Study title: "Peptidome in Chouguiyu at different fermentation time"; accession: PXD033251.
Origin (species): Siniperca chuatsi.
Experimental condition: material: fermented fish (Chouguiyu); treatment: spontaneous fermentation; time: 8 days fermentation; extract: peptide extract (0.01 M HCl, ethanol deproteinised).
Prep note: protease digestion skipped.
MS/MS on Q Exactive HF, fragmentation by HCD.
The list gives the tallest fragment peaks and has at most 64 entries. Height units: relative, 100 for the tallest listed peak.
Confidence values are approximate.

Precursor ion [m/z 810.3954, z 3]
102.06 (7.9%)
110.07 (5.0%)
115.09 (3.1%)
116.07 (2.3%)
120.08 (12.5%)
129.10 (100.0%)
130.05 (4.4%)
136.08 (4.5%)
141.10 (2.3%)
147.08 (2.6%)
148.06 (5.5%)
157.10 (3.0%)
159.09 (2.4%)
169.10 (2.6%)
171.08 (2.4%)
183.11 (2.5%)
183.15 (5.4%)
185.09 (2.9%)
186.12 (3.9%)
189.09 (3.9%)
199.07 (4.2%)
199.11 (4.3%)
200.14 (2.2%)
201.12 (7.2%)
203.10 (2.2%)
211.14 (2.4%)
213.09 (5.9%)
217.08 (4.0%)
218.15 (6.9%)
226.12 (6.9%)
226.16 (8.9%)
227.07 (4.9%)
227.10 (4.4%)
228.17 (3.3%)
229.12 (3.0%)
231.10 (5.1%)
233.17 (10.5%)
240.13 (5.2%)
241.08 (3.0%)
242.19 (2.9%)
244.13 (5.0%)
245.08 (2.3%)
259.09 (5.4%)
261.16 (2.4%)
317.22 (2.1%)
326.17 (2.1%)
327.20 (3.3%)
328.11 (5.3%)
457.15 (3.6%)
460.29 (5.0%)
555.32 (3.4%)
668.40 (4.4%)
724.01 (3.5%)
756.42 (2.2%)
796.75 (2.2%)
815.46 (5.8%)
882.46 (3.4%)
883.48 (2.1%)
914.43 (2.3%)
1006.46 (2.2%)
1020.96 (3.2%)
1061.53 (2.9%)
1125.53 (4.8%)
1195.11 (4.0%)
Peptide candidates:
1) FLKAGDSDGDGKIGADEFAAM[Oxidation]VKA: 90%
Modified residues: oxidation on M21; Precursor mass error: +2.6 ppm; Intensity explained: 20%; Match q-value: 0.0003; Protein: Parvalbumin (D2KQG1); Observed mass: 2428.164 Da; Order taken from the database: F1-L2, G5-I13, G14-M21, K23-A24
Assigned peaks: 102.06: immonium E | 120.08: immonium F | 186.12: b3-H2O(2+) | 200.14: y2-H2O | 201.12: y2-NH3 | 218.15: y2 | 233.17: a2 | 261.16: b2 | 317.22: y3 | 460.29: b4 | 1020.96: y21(2+) | 1061.53: y11-CH4SO | 1125.53: y11